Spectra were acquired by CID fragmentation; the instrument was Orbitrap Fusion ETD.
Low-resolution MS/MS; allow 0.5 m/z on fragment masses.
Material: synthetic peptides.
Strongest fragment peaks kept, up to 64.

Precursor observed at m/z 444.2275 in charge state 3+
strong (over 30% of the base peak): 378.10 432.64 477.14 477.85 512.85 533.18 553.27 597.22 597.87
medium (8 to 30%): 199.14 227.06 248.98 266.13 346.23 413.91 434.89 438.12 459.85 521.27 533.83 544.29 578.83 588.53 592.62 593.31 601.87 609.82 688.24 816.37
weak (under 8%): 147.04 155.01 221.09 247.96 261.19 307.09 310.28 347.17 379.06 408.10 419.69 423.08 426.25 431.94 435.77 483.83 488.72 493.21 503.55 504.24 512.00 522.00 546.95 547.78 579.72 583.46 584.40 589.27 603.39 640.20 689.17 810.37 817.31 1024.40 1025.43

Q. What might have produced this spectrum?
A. {"HQVRVAFDAC[+57.0215]K": "99%"}

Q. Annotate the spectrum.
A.
mz,ion
147.04,y1
248.98,b2-NH3
261.19,b4++
266.13,b2
307.09,y2
346.23,b6++
378.10,y3
379.06,y3 isotope
419.69,b7++
477.14,b8++
483.83,y8++
493.21,y4
512.85,b9++
521.27,b4
533.18,y9++
588.53,y10-H2O++
592.62,b10++
597.22,y10++
640.20,y5
810.37,y7
1024.40,b9
1025.43,b9 isotope

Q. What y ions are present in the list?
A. y1, y2, y3, y4, y5, y7, y8, y9 and y10.

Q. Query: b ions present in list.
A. b2, b4, b6, b7, b8, b9 and b10.